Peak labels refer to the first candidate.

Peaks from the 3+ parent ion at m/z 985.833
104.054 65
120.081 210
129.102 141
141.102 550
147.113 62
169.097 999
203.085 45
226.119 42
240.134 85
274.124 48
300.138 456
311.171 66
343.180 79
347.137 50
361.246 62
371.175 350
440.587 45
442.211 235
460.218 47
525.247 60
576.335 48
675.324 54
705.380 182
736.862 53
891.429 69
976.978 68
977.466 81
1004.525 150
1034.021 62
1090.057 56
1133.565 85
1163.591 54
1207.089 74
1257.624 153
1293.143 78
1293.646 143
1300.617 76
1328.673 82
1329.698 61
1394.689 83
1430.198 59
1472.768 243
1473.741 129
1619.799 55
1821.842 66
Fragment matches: 104.054 is Imm-M; 120.081 is Imm-F; 129.102 is y1-H2O; 141.102 is a2; 147.113 is y1; 169.097 is b2; 203.085 is int(AM); 274.124 is int(AMA); 300.138 is b3; 343.180 is a4; 361.246 is y3; 371.175 is b4; 442.211 is b5; 460.218 is int(TFPN); 525.247 is b6-H2O; 576.335 is y5; 705.380 is y6; 891.429 is y8; 976.978 is y17^2+; 1004.525 is y9; 1090.057 is y19^2+; 1133.565 is y10; 1163.591 is y20^2+; 1257.624 is y22^2+; 1293.143 is y23^2+; 1293.646 is y23^2+ 13C; 1328.673 is y24^2+; 1472.768 is y13; 1619.799 is y14
Best hit: PAMAATSFILMTTFPNKELADESQTLK
Probability: 0.99
Alternative assignments: nothing close
Modified residues: none; Elemental formula: C131H211N31O42S2; Calculated monoisotopic mass: 2954.4769 Da; Bond coverage: 16 of 26; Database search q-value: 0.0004; Protein: NSFL1 cofactor p47 (NSFL1C, Q9UNZ2); Location: 330-356; Residues whose order the peaks leave open: P1-A2, T6-S7, M11-T13, P15-K17, A20-D21, S23-Q24, T25-L26

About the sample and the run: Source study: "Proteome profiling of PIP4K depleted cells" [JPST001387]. Organism: Homo sapiens. Conditions of this sample: strain: U2OS; material: cells. The protease here was trypsin. Spectra were acquired on Q Exactive.